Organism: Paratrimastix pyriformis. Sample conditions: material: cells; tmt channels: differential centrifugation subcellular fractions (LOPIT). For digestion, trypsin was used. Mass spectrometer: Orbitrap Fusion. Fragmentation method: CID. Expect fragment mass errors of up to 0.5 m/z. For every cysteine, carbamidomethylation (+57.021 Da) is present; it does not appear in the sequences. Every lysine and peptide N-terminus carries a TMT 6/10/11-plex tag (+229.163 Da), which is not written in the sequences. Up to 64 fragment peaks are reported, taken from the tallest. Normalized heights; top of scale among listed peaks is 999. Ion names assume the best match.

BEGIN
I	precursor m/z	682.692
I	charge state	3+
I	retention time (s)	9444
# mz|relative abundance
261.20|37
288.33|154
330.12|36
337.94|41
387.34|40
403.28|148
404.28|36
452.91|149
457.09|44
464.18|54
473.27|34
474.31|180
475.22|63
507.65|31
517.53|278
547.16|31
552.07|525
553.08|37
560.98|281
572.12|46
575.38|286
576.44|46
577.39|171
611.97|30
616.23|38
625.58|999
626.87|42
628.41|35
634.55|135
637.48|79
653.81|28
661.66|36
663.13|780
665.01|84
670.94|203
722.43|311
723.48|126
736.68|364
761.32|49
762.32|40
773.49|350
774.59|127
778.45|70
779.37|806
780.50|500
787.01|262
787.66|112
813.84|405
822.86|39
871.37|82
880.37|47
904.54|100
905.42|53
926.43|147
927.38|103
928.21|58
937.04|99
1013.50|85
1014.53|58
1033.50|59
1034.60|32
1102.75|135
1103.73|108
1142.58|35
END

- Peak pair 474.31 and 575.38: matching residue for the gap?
  The peaks are 101.07 apart, matching threonine (T) with residue mass 101.05.

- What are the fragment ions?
  403.28 y3, 474.31 y4, 575.38 y5, 722.43 y6, 779.37 y7, 926.43 y8, 1013.50 y9, 1142.58 y10, 637.48 y11++, 577.39 b3, 773.49 b5, 904.54 b6, 452.91 b6++, 1033.50 b7, 517.53 b7++, 560.98 b8++, 634.55 b9++, 663.13 b10++, 736.68 b11++, 787.01 b12++, 628.41 y11-H2O++, 552.07 b8-H2O++, 625.58 b9-H2O++, 288.33 y2 or y5++, 404.28 y3 isotope, 475.22 y4 isotope, 576.44 y5 isotope, 723.48 y6 isotope, 774.59 b5 isotope, 780.50 y7 isotope, 905.42 b6 isotope, 927.38 y8 isotope, 1014.53 y9 isotope, 1034.60 b7 isotope

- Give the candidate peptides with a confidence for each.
  AYLPVMESFGFTADLR (firm, 99%)

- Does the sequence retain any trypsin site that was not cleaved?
  None were missed.

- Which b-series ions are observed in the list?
  b3, b5, b6, b7, b8, b9, b10, b11 and b12.